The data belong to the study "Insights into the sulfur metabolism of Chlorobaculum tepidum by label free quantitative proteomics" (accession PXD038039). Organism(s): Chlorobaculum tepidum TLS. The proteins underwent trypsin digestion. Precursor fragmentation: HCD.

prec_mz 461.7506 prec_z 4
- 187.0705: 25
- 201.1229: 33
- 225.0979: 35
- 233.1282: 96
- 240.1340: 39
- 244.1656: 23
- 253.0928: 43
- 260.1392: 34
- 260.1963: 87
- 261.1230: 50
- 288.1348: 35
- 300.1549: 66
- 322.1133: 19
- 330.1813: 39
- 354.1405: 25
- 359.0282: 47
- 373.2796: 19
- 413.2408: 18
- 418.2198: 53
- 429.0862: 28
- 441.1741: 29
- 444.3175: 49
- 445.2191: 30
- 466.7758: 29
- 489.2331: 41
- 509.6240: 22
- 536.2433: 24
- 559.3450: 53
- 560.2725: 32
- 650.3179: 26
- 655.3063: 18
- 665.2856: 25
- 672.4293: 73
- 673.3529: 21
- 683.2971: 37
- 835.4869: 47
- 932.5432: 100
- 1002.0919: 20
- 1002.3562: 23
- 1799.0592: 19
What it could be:
1) TTDHSLEKPYIDALIK, very high
PTMs: none
Calculated mass: 1842.9727 Da
Mass error: +0.3 ppm
Explained intensity: 48%
Bonds covered: 9 of 15
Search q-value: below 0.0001
Observed mass: 1842.973 Da
Order taken from the database: T1-D3, H4-L6, E7-K8, I15-K16
Ions assigned:
y2: 260.1963
y3: 373.2796
y4: 444.3175
y5: 559.3450
y6: 672.4293
y7: 835.4869
y8: 932.5432
y8^2: 466.7758
y13^3: 509.6240
b6: 655.3063
IDA internal: 300.1549
TDH internal: 354.1405
IDAL internal: 413.2408
TDHS internal: 441.1741
PYID internal: 489.2331
PYIDA internal: 560.2725
PYIDAL internal: 673.3529